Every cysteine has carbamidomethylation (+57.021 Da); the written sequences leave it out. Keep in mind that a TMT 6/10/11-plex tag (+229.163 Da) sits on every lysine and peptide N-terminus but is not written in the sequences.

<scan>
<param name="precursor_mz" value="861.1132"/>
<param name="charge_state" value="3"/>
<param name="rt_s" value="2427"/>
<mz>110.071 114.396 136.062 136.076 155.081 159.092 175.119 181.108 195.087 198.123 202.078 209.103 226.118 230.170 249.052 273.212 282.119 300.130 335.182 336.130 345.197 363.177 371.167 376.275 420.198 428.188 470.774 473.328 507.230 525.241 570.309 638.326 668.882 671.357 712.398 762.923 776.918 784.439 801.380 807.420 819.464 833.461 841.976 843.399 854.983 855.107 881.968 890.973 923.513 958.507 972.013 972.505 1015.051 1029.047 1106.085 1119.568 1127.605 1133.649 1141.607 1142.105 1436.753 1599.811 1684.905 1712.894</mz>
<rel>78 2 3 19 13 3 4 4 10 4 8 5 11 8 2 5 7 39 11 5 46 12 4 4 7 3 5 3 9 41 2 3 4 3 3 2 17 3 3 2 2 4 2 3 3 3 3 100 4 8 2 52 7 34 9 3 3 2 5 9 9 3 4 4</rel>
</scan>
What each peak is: y3 +HGS = 300.130, y4 +A = 371.167, y5 +G = 428.188, y6 +P = 525.241, y7 +L = 638.326, y8 +Y = 801.380, b1 +D = 345.197, b3 +PQ = 570.309, b4 +T = 671.357, b5 +I = 784.439, b6 2+ +R = 470.774, b9 2+ +PIW = 668.882, b10 2+ +S = 712.398, b11 2+ +E = 776.918, b12 2+ +I = 833.461, b13 2+ +D = 890.973, b14 2+ +Y = 972.505, b15 2+ +L = 1029.047, b17 2+ +PG = 1106.085, b18 2+ +A = 1141.607, y3-H2O = 282.119, y6-H2O = 507.230, b6-NH3 = 923.513, b8-NH3 = 1133.649, b13-H2O 2+ = 881.968, prec-H2O 3+ = 855.107, int. PG = 155.081, int. AH-CO = 181.108, int. HG = 195.087, int. PQ-CO = 198.123, int. AH = 209.103, int. PQ = 226.118, int. PGAH = 363.177, int. PGAHG = 420.198, imm H = 110.071, imm Y = 136.076, imm W = 159.092, cleaved tag = 230.170, b18 2+ M+1 = 1142.105
Assignment: DPQTIRPIWSEIDYLPGAHGS [0.99]
Mods: only the fixed ones | Intensity explained: 85% | Backbone bonds with an ion: 15 of 20 | Precursor neutral mass: 2580.318 Da | Specificity: one end was not made by the enzyme

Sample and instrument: The sample is from Chryseobacterium sp. P567. Sample conditions: strain: WX1; material: cells; time: 24 h; medium: doxycycline degradation medium. The protease here was trypsin. Precursors were fragmented using HCD; instrument: Orbitrap Exploris 480.